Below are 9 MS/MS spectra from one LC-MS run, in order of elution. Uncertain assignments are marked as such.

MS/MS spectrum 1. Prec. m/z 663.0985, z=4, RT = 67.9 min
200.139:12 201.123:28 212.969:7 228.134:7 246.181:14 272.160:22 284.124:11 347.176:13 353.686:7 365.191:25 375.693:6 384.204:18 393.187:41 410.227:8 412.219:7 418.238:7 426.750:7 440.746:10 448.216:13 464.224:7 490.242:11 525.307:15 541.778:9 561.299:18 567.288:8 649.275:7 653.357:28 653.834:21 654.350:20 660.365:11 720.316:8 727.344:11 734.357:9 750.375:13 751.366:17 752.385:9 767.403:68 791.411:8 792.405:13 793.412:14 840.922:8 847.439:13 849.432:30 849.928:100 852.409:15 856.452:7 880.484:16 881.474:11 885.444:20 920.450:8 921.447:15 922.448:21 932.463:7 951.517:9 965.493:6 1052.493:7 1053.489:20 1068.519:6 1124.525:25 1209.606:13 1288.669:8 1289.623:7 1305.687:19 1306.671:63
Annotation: 849.928 = y15^2+, 767.403 = b7, 1306.671 = y11, 393.187 = int. PGTH, 653.357 = b6, 653.834 = y11^2+, 885.444 = y16^2+, 384.204 = b7^2+, 751.366 = y6, 880.484 = b8, 525.307 = b5, 852.409 = y7, 246.181 = y2, 1209.606 = y10, 792.405 = y14-H2O^2+, 750.375 = b7-NH3, 200.139 = int. NL-CO, 284.124 = int. PAD, 490.242 = y4, 440.746 = b8^2+, 951.517 = b9, 840.922 = y15-H2O^2+, 1288.669 = y11-H2O, 228.134 = int. NL, 1289.623 = y11-NH3, 412.219 = b4, 965.493 = y8, 375.693 = b7-NH3^2+
Peptide candidates:
#1 KPADLQNLAPGTHPPFITFNN[Deamidated]EVK, probability 0.80
#2 KPADLQNLAPGTHPPFITFN[Deamidated]NEVK, probability 0.15
These differ only in where the modification sits.
From protein: Chloride intracellular channel protein 4 (CLIC4, Q9XSA7)
Species: Bos taurus

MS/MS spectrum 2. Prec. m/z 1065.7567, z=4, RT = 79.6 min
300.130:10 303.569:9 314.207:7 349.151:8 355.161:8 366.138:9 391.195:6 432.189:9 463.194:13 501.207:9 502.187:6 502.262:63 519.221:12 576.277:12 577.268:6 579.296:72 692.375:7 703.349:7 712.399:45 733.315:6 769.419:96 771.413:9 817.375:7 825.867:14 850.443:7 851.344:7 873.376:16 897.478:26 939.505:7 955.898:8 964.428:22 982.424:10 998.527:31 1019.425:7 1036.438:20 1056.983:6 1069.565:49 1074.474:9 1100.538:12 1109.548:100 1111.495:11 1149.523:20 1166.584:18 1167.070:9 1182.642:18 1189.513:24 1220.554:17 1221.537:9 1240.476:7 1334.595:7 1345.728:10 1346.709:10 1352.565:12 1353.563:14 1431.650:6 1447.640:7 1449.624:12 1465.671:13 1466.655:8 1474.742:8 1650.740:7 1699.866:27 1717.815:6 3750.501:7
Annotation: 1109.548 = y20^2+, 769.419 = y7, 502.262 = y4, 1069.565 = y10, 712.399 = y6, 998.527 = y9, 1699.866 = y15, 897.478 = y8, 1189.513 = b11, 1182.642 = y11, 1353.563 = b12 isotope, 463.194 = int. NANY, 1465.671 = b13, 519.221 = int. PGYNS, 1100.538 = y20-H2O^2+, 1352.565 = b12, 300.130 = int. NAN, 1345.728 = y12, 432.189 = int. PGYN, 1074.474 = b10, 355.161 = int. PQE, 1474.742 = y13, 349.151 = int. ANY, 314.207 = b3, 1447.640 = b13-H2O, 1650.740 = b15, 817.375 = b7, 850.443 = y15^2+, 391.195 = int. YIN
Peptide candidates:
#1 LISMNEEEGADYINANYIPGYNSPQEYIATQGPLPETR via the M+2 peak, probability 0.90
From protein: Receptor-type tyrosine-protein phosphatase O (PTPRO, A0A3Q1LRQ3)
Species: Bos taurus

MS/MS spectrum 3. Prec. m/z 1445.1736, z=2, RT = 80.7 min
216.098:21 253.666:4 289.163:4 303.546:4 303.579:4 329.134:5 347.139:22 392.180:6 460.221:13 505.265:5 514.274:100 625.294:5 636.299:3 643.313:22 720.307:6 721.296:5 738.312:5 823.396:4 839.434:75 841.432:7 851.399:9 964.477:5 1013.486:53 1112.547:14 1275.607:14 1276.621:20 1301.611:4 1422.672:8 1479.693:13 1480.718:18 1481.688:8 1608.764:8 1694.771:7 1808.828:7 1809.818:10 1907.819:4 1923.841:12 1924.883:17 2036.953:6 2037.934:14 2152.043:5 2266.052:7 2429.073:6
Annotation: 514.274 = y4, 839.434 = y7, 1013.486 = y8, 347.139 = b3, 643.313 = y5, 216.098 = b2, 1276.621 = y10 isotope, 1112.547 = y9, 1275.607 = y10, 460.221 = b4, 1479.693 = y12, 1923.841 = y16, 1809.818 = y15 isotope, 851.399 = b7, 1422.672 = y11, 1694.771 = y14, 1808.828 = y15, 392.180 = int. IYD, 720.307 = b6-H2O, 2036.953 = y17, 964.477 = b8, 738.312 = b6, 329.134 = b3-H2O, 721.296 = b6-NH3, 625.294 = y5-H2O, 505.265 = int. IYDI, 289.163 = y2, 823.396 = a7
Peptide candidates:
#1 SQMIYDIIDNSQGFYVC[Propionamide]PVEPQNR via the M+2 peak, probability 0.80
#2 SQMIYDIIDN[Deamidated]SQGFYVC[Propionamide]PVEPQNR via the M+1 peak, probability 0.15
A deamidated peptide is hard to tell from a heavier isotope of the unmodified one.
From protein: Phosphoserine aminotransferase (PSAT1, A0A3S5ZPF7)
Species: Bos taurus

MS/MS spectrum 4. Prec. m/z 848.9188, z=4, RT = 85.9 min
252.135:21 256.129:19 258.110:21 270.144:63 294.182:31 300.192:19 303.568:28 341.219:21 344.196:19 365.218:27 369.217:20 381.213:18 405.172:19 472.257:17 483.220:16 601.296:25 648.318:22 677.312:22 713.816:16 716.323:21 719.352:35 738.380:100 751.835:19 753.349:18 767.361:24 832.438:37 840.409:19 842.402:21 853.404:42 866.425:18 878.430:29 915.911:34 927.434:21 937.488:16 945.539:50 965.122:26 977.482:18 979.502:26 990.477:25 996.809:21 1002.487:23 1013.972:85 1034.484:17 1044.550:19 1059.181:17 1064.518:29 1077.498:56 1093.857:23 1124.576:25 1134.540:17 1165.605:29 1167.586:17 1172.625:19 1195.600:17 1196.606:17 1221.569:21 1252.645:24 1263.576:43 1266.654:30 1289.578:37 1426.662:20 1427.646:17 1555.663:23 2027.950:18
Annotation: 738.380 = y6, 1013.972 = y16^2+, 270.144 = b3-H2O, 1077.498 = y9, 1263.576 = y10, 853.404 = y7, 915.911 = y14^2+, 294.182 = y2, 1266.654 = b12, 1064.518 = y27^3+, 365.218 = y3, 990.477 = y8, 601.296 = int. PVFQE, 1002.487 = y25^3+, 1555.663 = y12, 341.219 = int. LLN, 369.217 = b4-H2O, 1426.662 = y11, 300.192 = int. SVL, 344.196 = int. PVF, 472.257 = int. PVFQ, 1167.586 = b11, 713.816 = y11^2+
Peptide candidates:
#1 LSSVLLNSHTDVVPVFQEYWSHDPFEAFK via the M+1 peak, probability 0.85
From protein: N-acyl-aliphatic-L-amino acid amidohydrolase (ACY1, F6REA4)
Species: Bos taurus

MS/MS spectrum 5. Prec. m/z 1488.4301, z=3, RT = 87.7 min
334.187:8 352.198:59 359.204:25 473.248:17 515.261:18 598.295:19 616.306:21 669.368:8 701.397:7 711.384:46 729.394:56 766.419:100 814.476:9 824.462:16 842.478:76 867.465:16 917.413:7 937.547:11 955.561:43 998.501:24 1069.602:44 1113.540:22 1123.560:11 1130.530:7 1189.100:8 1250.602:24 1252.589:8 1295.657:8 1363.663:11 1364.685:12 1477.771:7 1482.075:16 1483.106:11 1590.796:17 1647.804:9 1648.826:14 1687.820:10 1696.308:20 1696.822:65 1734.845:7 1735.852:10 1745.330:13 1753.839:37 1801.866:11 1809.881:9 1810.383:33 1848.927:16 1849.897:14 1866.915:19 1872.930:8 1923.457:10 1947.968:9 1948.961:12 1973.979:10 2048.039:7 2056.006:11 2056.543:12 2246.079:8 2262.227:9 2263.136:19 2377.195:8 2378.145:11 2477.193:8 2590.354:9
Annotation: 766.419 = y7, 842.478 = b7, 1696.822 = y31^2+, 352.198 = b3, 729.394 = b6, 711.384 = b6-H2O, 1069.602 = b9, 955.561 = b8, 1753.839 = y32^2+, 1810.383 = y33^2+, 359.204 = y3, 998.501 = y9, 1250.602 = y11, 1113.540 = y10, 616.306 = b5, 2263.136 = y21, 598.295 = b5-H2O, 1866.915 = y34^2+, 515.261 = b4, 1590.796 = y29^2+, 473.248 = y4, 867.465 = y8, 824.462 = b7-H2O, 1482.075 = parent-NH3^3+, 1648.826 = y15, 1849.897 = y17, 1745.330 = y32-NH3^2+, 1948.961 = y18, 1363.663 = y12, 2378.145 = y22, 1801.866 = y33-NH3^2+, 1123.560 = y21-NH3^2+, 937.547 = b8-H2O, 1923.457 = y35^2+, 1687.820 = y31-H2O^2+, 1973.979 = y36^2+, 1735.852 = y16, 2477.193 = y23, 334.187 = b3-H2O, 669.368 = y6, 1295.657 = y24^2+, 2246.079 = y21-NH3, 2048.039 = y19, 701.397 = a6
Peptide candidates:
#1 THLYTLILNPDNSFEILVDQSVVNSGN[Deamidated]LLHDMTPPVNPSR via the M+2 peak, probability 0.75
#2 THLYTLILNPDNSFEILVDQSVVN[Deamidated]SGNLLHDMTPPVNPSR via the M+2 peak, probability 0.10
From protein: Calnexin (CANX, A7Z066)
Species: Bos taurus

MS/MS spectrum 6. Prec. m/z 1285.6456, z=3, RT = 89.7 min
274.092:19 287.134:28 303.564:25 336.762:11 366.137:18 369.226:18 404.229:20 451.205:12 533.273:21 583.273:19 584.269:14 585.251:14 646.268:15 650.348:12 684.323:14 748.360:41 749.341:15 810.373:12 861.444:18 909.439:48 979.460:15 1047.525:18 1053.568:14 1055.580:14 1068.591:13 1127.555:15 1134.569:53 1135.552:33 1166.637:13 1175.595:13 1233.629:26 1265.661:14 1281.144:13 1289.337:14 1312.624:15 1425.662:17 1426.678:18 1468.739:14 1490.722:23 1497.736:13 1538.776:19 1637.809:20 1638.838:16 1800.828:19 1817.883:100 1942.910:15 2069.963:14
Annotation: 1817.883 = y15, 1134.569 = y9, 909.439 = y15^2+, 748.360 = y6, 287.134 = int. TGQ, 1233.629 = y10, 1490.722 = y12, 533.273 = y4, 404.229 = y3, 583.273 = b6, 1800.828 = y15-NH3, 1538.776 = b14, 861.444 = y7, 1047.525 = y8, 1312.624 = b12, 979.460 = b10, 684.323 = int. PTEEQV, 585.251 = int. PTEEQ, 810.373 = y13^2+
Peptide candidates:
#1 GGEEPLPEGLFWLLVTGQIPTEEQVSWLSQEWAK via the M+1 peak, probability 0.80
#2 GGEEPLPEGLFWLLVTGQ[Deamidated]IPTEEQVSWLSQEWAK, probability 0.10
A deamidated peptide is hard to tell from a heavier isotope of the unmodified one.

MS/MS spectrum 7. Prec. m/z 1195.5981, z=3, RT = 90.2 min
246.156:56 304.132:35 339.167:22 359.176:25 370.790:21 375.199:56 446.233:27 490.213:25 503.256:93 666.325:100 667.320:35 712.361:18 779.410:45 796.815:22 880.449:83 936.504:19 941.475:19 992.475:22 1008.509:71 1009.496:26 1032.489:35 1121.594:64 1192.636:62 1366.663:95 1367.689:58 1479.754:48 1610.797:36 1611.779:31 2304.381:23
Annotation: 666.325 = y6, 1366.663 = y12, 503.256 = y5, 880.449 = y8, 1008.509 = y9, 1121.594 = y10, 1192.636 = y11, 246.156 = y2, 375.199 = y3, 1479.754 = y13, 779.410 = y7, 1610.797 = y14, 1032.489 = b9, 304.132 = b3, 446.233 = y4, 490.213 = b4, 359.176 = int. NLM
Peptide candidates:
#1 GM[Oxidation]VWNTDLVETLELQNLMLC[Propionamide]ALQTIYGAEAR via the M+2 peak, probability 0.95
From protein: Succinate dehydrogenase [ubiquinone] flavoprotein subunit, mitochondrial (SDHA, P31039)
Species: Bos taurus

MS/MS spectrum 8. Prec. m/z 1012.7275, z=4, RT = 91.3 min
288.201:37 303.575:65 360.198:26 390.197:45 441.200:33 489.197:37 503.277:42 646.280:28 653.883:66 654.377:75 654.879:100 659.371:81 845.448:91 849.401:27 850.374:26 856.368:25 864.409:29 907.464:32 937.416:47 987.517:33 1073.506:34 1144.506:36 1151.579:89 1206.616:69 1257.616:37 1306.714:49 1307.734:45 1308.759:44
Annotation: 845.448 = y8, 659.371 = y7, 1206.616 = y11, 390.197 = y4, 503.277 = y5, 1257.616 = b12, 489.197 = int. PDEF, 1144.506 = b11, 1073.506 = b10, 849.401 = b16-H2O^2+
Peptide candidates:
#1 DKGNPDEFAVALDETLGDFAFPDEFVFDVWGVIGDAK via the M+2 peak, probability 0.50
#2 DKGN[Deamidated]PDEFAVALDETLGDFAFPDEFVFDVWGVIGDAK via the M+1 peak, probability 0.10
A deamidated peptide is hard to tell from a heavier isotope of the unmodified one.

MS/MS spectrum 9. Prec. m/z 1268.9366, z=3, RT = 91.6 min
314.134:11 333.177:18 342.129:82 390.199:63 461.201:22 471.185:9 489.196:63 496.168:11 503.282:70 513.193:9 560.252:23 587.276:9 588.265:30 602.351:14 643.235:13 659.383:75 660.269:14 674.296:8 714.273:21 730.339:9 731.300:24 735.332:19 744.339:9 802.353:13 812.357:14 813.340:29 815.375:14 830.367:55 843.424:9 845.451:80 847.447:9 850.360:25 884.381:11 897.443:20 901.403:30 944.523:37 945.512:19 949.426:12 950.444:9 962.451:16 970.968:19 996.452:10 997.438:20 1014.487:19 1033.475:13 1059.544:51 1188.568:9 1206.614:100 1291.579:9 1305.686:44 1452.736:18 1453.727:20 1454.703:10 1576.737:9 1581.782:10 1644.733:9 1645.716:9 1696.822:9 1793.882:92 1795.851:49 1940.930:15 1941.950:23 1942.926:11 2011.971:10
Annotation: 1206.614 = y11, 1793.882 = y16, 342.129 = int. PDE, 845.451 = y8, 503.282 = y5, 390.199 = y4, 489.196 = int. PDEF, 830.367 = b8, 1059.544 = y10, 1305.686 = y12, 944.523 = y9, 588.265 = int. PDEFV, 901.403 = b9, 813.340 = b8-NH3, 731.300 = b7, 714.273 = b7-NH3, 1453.727 = y13 isotope, 897.443 = y16^2+, 735.332 = int. PDEFVF, 970.968 = y17^2+, 1014.487 = b10, 333.177 = y3, 1452.736 = y13, 962.451 = y17-NH3^2+, 1940.930 = y17, 812.357 = b8-H2O, 602.351 = y6, 660.269 = b6, 643.235 = b6-NH3, 884.381 = b9-NH3, 496.168 = b5-NH3, 1581.782 = y14, 2011.971 = y18, 1696.822 = y15, 513.193 = b5, 1644.733 = b16
Peptide candidates:
#1 GNPDEFAVALDETLGDFAFPDEFVFDVWGVIGDAK via the M+2 peak, probability 0.99
From protein: PDZ domain-containing protein GIPC2 (GIPC2, Q1JQD4)
Species: Bos taurus

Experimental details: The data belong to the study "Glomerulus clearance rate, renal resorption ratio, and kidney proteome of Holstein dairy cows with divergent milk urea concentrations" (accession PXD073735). Biological source: Bos taurus. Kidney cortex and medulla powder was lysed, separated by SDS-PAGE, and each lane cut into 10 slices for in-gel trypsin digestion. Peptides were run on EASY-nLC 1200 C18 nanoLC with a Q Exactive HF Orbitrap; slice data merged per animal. Conditions of this sample: strain: German Holstein; material: kidney cortex and medulla; medium: total mixed ration, 15% crude protein. Enzyme used for proteolysis: trypsin. The instrument used was Q Exactive HF.